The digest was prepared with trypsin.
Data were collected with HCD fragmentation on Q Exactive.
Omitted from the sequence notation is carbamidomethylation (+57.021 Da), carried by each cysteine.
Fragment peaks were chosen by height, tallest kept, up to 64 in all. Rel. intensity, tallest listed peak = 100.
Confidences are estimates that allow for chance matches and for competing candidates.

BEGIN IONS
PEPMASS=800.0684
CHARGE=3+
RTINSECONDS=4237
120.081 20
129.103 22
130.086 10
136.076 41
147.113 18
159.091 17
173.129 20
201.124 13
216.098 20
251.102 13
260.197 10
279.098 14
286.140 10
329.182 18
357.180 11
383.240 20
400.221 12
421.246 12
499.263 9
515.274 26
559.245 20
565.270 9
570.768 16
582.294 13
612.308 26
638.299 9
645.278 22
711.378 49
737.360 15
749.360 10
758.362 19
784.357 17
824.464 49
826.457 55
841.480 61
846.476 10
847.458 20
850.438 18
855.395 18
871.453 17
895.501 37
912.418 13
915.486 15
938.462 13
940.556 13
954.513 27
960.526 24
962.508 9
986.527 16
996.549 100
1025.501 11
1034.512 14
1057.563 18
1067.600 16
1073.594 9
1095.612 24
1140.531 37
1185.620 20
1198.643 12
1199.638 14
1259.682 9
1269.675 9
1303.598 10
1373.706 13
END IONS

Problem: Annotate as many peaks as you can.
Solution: 996.549 (y9), 824.464 (y7), 711.378 (y6), 136.076 (imm(Y)), 1140.531 (b12), 895.501 (y8), 612.308 (y5), 1095.612 (y10), 129.103 (y1-H2O), 559.245 (b6), 173.129 (int VT-CO), 383.240 (y3), 147.113 (y1), 855.395 (b9), 784.357 (b8), 570.768 (b12 2+), 279.098 (int DY), 1373.706 (y12), 912.418 (b10), 201.124 (int VT), 251.102 (int DY-CO), 1025.501 (b11), 1303.598 (b13), 286.140 (int GLD), 130.086 (y1-NH3)

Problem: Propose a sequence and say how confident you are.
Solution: SDGGKNPQAGLDYVTALVNDHVK
How sure: 0.99

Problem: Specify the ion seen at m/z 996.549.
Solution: m/z 996.549 is assigned as y9, that is, the last 9 residues (TALVNDHVK), charge 1+.

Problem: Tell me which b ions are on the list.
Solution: b6, b8, b9, b10, b11, b12 and b13.

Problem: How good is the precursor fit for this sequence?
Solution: The expected m/z is 800.0714, making the error -3.8 ppm.

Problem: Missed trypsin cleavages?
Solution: The missed-cleavage count is 1, with no cut after K5.